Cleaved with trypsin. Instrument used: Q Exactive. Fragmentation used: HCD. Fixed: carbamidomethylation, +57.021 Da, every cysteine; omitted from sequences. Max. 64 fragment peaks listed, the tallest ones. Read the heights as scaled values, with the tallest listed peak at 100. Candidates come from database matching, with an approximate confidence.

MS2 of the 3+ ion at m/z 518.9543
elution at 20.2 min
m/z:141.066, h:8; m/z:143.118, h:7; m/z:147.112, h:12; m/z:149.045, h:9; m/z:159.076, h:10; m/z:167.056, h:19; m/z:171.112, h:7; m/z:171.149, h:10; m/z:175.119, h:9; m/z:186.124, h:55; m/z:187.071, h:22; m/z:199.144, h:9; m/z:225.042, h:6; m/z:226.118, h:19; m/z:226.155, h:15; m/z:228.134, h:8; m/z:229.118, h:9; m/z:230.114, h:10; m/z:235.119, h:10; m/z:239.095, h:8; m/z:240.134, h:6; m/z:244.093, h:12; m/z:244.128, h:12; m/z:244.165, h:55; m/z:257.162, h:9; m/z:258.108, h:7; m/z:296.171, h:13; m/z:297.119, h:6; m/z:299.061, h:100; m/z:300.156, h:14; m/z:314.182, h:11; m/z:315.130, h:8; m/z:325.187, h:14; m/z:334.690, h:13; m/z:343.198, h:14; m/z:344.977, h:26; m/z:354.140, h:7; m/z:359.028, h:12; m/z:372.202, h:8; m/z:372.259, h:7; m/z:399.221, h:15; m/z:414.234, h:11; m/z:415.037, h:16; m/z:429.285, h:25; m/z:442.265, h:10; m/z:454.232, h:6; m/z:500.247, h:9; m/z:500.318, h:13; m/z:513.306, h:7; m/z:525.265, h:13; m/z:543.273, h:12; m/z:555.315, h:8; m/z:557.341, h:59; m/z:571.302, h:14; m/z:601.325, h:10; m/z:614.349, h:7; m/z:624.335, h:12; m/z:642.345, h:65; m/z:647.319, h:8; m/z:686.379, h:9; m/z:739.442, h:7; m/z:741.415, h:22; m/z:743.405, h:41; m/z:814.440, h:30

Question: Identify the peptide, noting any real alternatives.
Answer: DKVVEAVAGEGAGKPK
Confidence in the match: 0.99
Runners-up: none

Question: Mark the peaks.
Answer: 642.35 b6, 557.34 y6, 244.17 y2, 186.12 internal-GK, 743.41 y8, 814.44 y9, 429.29 y4, 741.42 b7, 187.07 internal-GE, 226.12 b2-18, 226.16 y2-18, 399.22 internal-VVEA, 300.16 internal-VEA, 343.20 b3, 325.19 b3-18, 571.30 b5, 334.69 y7-18^2, 500.32 y5, 244.09 internal-GEG, 244.13 b2, 147.11 y1, 624.34 b6-18, 314.18 internal-GAGK, 442.27 b4, 171.15 internal-VV-28, 159.08 internal-GE-28, 199.14 internal-VV, 257.16 internal-AGK, 686.38 y7, 229.12 internal-VE, 315.13 internal-AGEG, 372.20 y8^2, 228.13 internal-VAG, 614.35 a6, 143.12 internal-AV-28, 372.26 y3, 258.11 internal-AGE, 171.11 internal-AV

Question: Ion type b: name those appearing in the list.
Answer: b2, b3, b4, b5, b6 and b7.